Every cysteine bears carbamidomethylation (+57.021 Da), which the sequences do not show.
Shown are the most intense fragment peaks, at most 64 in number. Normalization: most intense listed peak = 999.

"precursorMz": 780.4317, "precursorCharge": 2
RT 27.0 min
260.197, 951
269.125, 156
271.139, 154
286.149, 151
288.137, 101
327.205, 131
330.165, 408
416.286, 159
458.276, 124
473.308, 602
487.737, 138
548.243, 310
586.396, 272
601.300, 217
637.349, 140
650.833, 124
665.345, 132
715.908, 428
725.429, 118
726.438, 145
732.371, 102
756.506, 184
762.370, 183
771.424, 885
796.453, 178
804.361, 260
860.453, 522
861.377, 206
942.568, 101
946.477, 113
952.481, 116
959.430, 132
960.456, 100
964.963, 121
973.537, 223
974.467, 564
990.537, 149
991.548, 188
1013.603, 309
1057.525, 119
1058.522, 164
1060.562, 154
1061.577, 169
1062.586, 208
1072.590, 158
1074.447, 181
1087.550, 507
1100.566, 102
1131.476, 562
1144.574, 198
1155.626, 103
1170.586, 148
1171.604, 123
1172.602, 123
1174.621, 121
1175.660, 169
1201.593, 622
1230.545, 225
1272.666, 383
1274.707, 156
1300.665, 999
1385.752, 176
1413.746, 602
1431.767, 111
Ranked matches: {"ERFNAGEGIIGGVLK": "confident, 99%"}
Mods: none; Precursor error: +1.3 ppm; Matched intensity: 57%; Measured neutral mass: 1558.849 Da
Fragment annotation:
260.197: y2
416.286: y4
473.308: y5
586.396: y6
942.568: y10
1013.603: y11
1274.707: y13
715.908: y14++
286.149: b2
804.361: b7
861.377: b8
974.467: b9
487.737: b9++
1087.550: b10
1144.574: b11
1201.593: b12
601.300: b12++
1300.665: b13
650.833: b13++
1413.746: b14
269.125: b2-NH3
946.477: a9
1272.666: a13
1385.752: a14
771.424: precursor-H2O++

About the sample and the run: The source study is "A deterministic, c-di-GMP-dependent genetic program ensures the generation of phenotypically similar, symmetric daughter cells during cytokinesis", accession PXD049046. The specimen is from Myxococcus xanthus. The sample: material: cells; treatment: biotin 100 µM and cephalexin 35 µg/ml; time: 4 h; medium: 1% CTT liquid medium; extract: streptavidin enrichment of biotinylated proteins, on-bead tryptic digest. The proteins underwent trypsin digestion. MS/MS on Orbitrap Exploris 480, fragmentation by HCD.